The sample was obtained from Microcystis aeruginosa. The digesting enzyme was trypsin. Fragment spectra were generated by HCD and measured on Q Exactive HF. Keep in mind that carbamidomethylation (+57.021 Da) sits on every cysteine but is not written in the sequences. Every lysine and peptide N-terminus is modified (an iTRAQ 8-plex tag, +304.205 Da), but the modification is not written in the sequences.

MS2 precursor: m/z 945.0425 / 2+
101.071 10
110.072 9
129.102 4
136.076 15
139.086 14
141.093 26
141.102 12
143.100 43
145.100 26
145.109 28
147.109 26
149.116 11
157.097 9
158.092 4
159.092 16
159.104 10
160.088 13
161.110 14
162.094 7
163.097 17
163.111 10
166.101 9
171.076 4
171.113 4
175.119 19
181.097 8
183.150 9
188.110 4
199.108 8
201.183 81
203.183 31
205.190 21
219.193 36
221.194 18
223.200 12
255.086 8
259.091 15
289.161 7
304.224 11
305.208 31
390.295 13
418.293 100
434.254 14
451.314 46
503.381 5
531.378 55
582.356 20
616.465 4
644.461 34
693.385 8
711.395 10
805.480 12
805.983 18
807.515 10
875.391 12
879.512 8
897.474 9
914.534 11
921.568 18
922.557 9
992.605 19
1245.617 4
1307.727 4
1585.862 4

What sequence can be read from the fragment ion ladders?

Neutral mass 1888.070 Da (precursor m/z 945.0425, 2+).

y series | from C-terminus | start H2O + H+ (19.018):
y1 451.314: +432.296 = K(+304.21)
y2 582.356: +131.042 = M
y3 711.395: +129.039 = E
y4 897.474: +186.079 = W
y? 1245.617: +348.143 = a gap, not read here
Remainder from the last y ion to MH+: 643.46 = a gap, not read here

b ions in order from the N-terminus, measured from a proton (1.007):
b1 418.293: +417.286 = L/I with the terminal +304.21
b2 531.378: +113.085 = L/I
b3 644.461: +113.083 = L/I
b4 807.515: +163.054 = Y
b5 921.568: +114.053 = N
b6 992.605: +71.037 = A
b8 1307.727: +315.122 = a mass that would fit E + W
MH+ less water exceeds the last b ion by 563.34, corresponding to a mass that would fit K(+304.21) + M

The match is LLLYNAWEMK (calculated mass 1888.074 Da). The mass differences alone cannot distinguish L from I.

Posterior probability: 99%
Assigned peaks: 418.293 (b1), 531.378 (b2), 451.314 (y1), 644.461 (b3), 582.356 (y2), 992.605 (b6), 921.568 (b5), 159.092 (imm W), 136.076 (imm Y), 390.295 (a1), 807.515 (b4), 711.395 (y3), 897.474 (y4), 693.385 (y3-18), 503.381 (a2), 616.465 (a3), 1245.617 (y7), 1307.727 (b8)